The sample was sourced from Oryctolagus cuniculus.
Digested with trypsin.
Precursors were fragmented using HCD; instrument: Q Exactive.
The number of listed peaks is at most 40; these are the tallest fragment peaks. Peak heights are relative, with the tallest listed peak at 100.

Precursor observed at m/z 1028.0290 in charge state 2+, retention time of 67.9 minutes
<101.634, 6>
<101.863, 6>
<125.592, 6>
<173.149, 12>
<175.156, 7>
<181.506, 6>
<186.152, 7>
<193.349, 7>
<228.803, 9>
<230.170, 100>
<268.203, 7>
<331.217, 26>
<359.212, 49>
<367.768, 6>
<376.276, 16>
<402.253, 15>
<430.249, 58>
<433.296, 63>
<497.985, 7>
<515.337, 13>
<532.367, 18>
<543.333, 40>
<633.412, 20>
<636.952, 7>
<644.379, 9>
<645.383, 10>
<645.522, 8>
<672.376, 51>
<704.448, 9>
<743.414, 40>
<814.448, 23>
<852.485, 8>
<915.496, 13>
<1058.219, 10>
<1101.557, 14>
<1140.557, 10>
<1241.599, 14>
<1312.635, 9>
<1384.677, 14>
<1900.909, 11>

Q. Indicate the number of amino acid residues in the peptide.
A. A total of 16 residues.

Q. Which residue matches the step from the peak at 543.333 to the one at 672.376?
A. The spacing of 129.043 matches glutamate (E), whose residue mass is 129.043.

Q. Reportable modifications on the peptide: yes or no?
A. Yes. To be listed: a TMT 6/10/11-plex tag on the N-terminus, methylthio (MMTS) blocking on C10 and a TMT 6/10/11-plex tag on K16.

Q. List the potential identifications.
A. [+229.1629]-EALEAATGEC[+45.9877]TATVGK[+229.1629] - 99%

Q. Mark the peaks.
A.
tag ion	230.170
y(2)	433.296
b(2)	430.249
b(4)	672.376
b(1)	359.212
b(5)	743.414
b(3)	543.333
a(1)	331.217
b(6)	814.448
y(4)	633.412
y(3)	532.367
y(1)	376.276
a(2)	402.253
y(10)	1241.599
b(9)	1101.557
b(7)	915.496
a(3)	515.337
y(9)	1140.557
y(5)	704.448
a(4)	644.379
y(11)	1312.635

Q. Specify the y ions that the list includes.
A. y1, y2, y3, y4, y5, y9, y10 and y11.